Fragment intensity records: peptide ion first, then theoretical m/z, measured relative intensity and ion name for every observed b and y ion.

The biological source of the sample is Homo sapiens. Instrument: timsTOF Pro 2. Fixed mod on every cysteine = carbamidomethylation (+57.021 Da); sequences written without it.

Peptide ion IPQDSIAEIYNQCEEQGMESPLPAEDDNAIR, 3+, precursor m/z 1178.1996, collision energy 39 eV
473.283	336	y4
500.738	554	y9^2
605.807	509	y11^2
649.323	699	y12^2
654.346	590	b6
703.337	436	y6
713.844	908	y13^2
725.383	354	b7
807.875	599	y15^2
832.380	182	y7
854.425	581	b8
871.904	690	y16^2
936.426	999	y17^2
967.509	599	b9
1000.469	445	y9
1130.573	409	b10
1202.013	563	y21^2
1210.606	481	y11
1244.616	518	b11
1283.545	527	y22^2
1297.638	236	y12
1426.681	372	y13
1440.127	427	y25^2

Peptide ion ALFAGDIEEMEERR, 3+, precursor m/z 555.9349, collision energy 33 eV
331.220	519	y2
425.198	821	y6^2
460.263	403	y3
546.261	968	y8^2
589.305	341	y4
632.285	999	y10^2
667.804	511	y11^2
741.338	635	y12^2
817.409	511	b8
978.431	333	y7

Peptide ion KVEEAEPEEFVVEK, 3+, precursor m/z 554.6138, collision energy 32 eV
276.155	291	y2
357.213	390	b3
375.224	176	y3
474.292	302	y4
486.256	653	b4
488.753	999	y8^2
557.293	818	b5
621.361	571	y5
686.336	291	b6
750.403	867	y6
767.370	368	y13^2
879.446	461	y7
912.431	176	b8
976.499	285	y8
1041.474	137	b9

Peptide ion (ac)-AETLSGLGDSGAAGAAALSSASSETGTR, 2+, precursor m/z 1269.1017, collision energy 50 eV
333.188	125	y3
434.236	787	y4
457.229	612	b4
544.261	575	b5
563.278	450	y5
601.283	937	b6
650.310	612	y6
714.367	824	b7
737.342	999	y7
771.388	887	b8
808.380	912	y8
895.412	887	y9
973.447	475	b10
982.444	599	y10
1030.469	512	b11
1095.528	387	y11
1101.506	137	b12
1166.565	562	y12
1172.543	899	b13
1237.602	662	y13
1300.602	699	b15
1365.661	649	y15
1371.639	300	b16
1436.698	425	y16
1442.676	387	b17

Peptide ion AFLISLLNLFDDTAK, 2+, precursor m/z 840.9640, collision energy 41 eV
218.150	614	y2
219.113	614	b2
332.197	999	b3
445.281	657	b4
532.313	219	b5
645.397	350	b6
696.320	482	y6
758.481	482	b7
809.404	464	y7
923.447	254	y8
985.608	202	b9
1036.531	193	y9
1132.677	210	b10
1149.615	754	y10
1236.647	219	y11
1349.731	88	y12

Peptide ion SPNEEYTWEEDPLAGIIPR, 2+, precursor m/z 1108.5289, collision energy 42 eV
272.172	351	y2
385.256	500	y3
555.361	712	y5
557.220	657	b5
626.398	324	y6
720.284	999	b6
821.331	490	b7
836.535	740	y8
951.562	398	y9
1007.411	444	b8
1080.605	564	y10
1136.453	333	b9
1209.647	314	y11
1395.727	231	y12